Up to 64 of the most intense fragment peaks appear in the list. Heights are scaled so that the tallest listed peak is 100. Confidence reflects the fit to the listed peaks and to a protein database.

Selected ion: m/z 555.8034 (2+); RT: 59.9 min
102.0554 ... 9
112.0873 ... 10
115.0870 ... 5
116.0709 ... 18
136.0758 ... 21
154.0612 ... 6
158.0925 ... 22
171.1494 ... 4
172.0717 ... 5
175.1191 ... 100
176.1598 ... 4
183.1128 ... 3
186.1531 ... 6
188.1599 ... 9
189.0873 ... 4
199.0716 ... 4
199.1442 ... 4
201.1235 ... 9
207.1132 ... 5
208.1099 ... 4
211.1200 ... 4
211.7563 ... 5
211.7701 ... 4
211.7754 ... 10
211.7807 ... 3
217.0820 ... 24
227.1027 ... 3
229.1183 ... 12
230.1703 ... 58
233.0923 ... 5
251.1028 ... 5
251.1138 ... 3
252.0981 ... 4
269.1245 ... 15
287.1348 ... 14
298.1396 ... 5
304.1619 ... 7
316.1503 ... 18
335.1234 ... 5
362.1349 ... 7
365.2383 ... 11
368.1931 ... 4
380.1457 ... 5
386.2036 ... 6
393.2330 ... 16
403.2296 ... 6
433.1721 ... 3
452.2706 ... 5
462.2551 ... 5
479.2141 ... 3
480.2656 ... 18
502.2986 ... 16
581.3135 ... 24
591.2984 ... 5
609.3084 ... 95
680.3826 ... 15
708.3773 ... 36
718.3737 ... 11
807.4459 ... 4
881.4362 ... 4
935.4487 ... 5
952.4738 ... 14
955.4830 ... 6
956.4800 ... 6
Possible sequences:
#1 [+229.1629]-YSEVVER - 0.99
Modified residues: a TMT 6/10/11-plex tag on the N-terminus | Monoisotopic mass: 1109.5920 Da | Intensity explained: 76% | Cleavages seen: 6 of 6 | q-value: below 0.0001 | Protein match: COP9 signalosome complex subunit 8 (CSN8, Q7KTH8) | Protein positions: 6-12 | Taxon: Drosophila melanogaster | Order not fixed by the main ion series: none
Marked peaks:
imm E	102.0554
imm R-17	112.0873
imm Y	136.0758
y_1-17	158.0925
int. VV-28	171.1494
y_1	175.1191
int. SE-28	189.0873
int. SE-18	199.0716
int. VV	199.1442
int. EV-28	201.1235
int. SE	217.0820
int. EV	229.1183
whole tag	230.1703
y_2-17	287.1348
int. SEV-18	298.1396
y_2	304.1619
int. SEV	316.1503
a_1	365.2383
y_3-17	386.2036
b_1	393.2330
y_3	403.2296
a_2	452.2706
b_2-18	462.2551
b_2	480.2656
y_4	502.2986
a_3	581.3135
b_3-18	591.2984
b_3	609.3084
a_4	680.3826
b_4	708.3773
y_6	718.3737
b_5	807.4459

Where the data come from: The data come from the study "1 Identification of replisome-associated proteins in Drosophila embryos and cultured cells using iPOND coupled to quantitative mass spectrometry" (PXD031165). This one is from Drosophila melanogaster. Digestion was done with trypsin. Precursor fragmentation: HCD.